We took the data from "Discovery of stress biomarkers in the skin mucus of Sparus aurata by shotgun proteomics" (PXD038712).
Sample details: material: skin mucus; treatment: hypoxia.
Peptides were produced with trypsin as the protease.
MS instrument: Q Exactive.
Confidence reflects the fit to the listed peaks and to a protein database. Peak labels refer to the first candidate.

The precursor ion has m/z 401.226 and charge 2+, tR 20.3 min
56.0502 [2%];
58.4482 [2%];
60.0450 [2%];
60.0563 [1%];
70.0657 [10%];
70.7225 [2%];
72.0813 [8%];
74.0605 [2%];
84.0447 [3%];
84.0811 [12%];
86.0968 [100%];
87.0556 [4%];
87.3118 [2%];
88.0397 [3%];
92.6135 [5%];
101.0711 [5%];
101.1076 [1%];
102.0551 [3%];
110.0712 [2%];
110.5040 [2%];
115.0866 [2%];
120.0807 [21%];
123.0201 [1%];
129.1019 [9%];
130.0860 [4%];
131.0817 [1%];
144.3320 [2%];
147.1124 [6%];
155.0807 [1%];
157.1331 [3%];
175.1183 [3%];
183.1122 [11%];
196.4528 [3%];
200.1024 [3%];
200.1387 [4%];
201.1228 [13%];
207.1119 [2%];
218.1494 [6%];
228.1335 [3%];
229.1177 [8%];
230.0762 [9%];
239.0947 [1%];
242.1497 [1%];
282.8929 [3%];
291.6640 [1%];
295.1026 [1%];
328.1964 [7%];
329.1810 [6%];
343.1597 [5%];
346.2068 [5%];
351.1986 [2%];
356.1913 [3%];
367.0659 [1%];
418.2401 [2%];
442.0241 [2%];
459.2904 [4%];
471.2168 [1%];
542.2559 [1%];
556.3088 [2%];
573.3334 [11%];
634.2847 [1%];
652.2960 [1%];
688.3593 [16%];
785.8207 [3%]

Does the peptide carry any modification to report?
Negative.

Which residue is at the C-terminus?
Lysine, i.e. K.

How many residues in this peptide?
It has 7 residues.

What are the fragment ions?
147.1124 y1 +K; 218.1494 y2 +A; 346.2068 y3 +Q; 459.2904 y4 +I; 573.3334 y5 +N; 688.3593 y6 +D; 229.1177 b2 +LD; 343.1597 b3 +N; 129.1019 y1-H2O; 130.0860 y1-NH3; 200.1387 y2-H2O; 328.1964 y3-H2O; 329.1810 y3-NH3; 556.3088 y5-NH3; 201.1228 a2; 200.1024 internal QA; 228.1335 internal NI; 230.0762 internal DN; 242.1497 internal IQ; 356.1913 internal NIQ; 471.2168 internal DNIQ; 84.0447 Imm-Q-NH3; 84.0811 Imm-K-NH3; 86.0968 Imm-L/I; 87.0556 Imm-N; 88.0397 Imm-D; 101.0711 Imm-Q; 101.1076 Imm-K

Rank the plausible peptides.
LDNIQAK
Confidence: 0.95

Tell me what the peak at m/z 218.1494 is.
Ion y2 is the peak at m/z 218.1494: the last 2 residues (AK), charge 1+.

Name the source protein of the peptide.
Glutathione S-transferase (LOC115596412, A0A671YM61), residues 193 to 199 (shared; other genes: 2).

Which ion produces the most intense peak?
The identity of the m/z 86.0968 peak is Imm-L/I: the immonium ion of leucine or isoleucine.

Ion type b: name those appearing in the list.
b2 and b3.